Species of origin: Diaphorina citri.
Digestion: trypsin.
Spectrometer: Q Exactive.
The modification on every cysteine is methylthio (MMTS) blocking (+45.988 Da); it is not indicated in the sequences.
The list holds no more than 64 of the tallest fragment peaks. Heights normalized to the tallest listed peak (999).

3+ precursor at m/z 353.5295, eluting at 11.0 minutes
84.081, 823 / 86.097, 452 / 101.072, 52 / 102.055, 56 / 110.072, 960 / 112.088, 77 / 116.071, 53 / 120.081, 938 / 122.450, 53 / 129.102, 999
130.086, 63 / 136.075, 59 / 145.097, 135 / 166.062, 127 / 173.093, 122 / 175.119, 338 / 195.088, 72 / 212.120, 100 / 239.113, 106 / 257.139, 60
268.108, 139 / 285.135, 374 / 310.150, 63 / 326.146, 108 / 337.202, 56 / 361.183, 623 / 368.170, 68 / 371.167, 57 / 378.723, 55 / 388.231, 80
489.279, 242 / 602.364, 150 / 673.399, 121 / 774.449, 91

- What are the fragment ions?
  175.119 [y1], 361.183 [y3], 489.279 [y4], 602.364 [y5], 673.399 [y6], 337.202 [y6++], 774.449 [y7], 285.135 [b2], 378.723 [y7-H2O++], 368.170 [b3-H2O], 257.139 [a2], 145.097 [int. TA-CO], 173.093 [int. TA], 239.113 [int. HT], 310.150 [int. HTA], 84.081 [imm K-NH3], 86.097 [imm L/I], 102.055 [imm E], 110.072 [imm H], 112.088 [imm R-NH3], 120.081 [imm F]

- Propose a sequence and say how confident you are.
  * FHTALKGER	very strong, 99%

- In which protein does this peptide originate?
  2-oxoglutarate dehydrogenase-like, mitochondrial (LOC113470005, A0A3Q0JB39), residues 109 to 117.

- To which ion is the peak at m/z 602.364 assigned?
  m/z 602.364: y5, the last 5 residues (LKGER), charge 1+.

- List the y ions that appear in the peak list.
  y1, y3, y4, y5, y6 and y7.

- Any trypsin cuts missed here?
  The number of missed sites is 1: after K6.